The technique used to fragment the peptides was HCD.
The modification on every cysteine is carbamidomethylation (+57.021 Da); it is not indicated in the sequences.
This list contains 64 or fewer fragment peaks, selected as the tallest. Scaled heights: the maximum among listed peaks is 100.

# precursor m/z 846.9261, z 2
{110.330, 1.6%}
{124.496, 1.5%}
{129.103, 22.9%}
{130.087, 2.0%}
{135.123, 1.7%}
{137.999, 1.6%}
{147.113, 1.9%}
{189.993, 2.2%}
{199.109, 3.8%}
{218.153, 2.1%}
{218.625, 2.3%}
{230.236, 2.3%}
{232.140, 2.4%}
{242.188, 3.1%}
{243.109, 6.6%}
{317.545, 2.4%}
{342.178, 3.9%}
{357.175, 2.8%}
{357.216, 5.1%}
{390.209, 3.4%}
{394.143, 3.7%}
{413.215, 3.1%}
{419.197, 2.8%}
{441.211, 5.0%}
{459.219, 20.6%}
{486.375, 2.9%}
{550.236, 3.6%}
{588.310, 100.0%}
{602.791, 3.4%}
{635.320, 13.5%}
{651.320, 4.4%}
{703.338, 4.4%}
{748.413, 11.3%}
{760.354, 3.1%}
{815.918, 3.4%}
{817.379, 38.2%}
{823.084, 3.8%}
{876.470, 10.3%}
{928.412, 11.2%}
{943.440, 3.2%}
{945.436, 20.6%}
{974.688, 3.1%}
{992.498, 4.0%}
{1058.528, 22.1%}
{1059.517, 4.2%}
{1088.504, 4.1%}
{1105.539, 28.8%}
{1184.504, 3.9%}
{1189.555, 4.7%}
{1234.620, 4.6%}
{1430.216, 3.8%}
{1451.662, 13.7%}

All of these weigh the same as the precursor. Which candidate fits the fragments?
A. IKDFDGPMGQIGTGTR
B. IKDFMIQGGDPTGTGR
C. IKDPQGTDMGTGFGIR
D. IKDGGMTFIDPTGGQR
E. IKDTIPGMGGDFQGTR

B, i.e. IKDFMIQGGDPTGTGR. b and y ions matched: 4 for A, 16 for B, 4 for C, 4 for D and 4 for E.

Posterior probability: 99%
Annotation: internal PT (199.109) | y2 (232.140) | b2 (242.188) | internal QGG (243.109) | internal PTGT (357.175) | b3 (357.216) | y4 (390.209) | internal DFM (394.143) | y6 (588.310) | b5 (635.320) | y7 (703.338) | b6 (748.413) | y8 (760.354) | y9 (817.379) | b7 (876.470) | y10-NH3 (928.412) | y10 (945.436) | y11 (1058.528) | b10-NH3 (1088.504) | b10 (1105.539) | y12 (1189.555) | y14 (1451.662)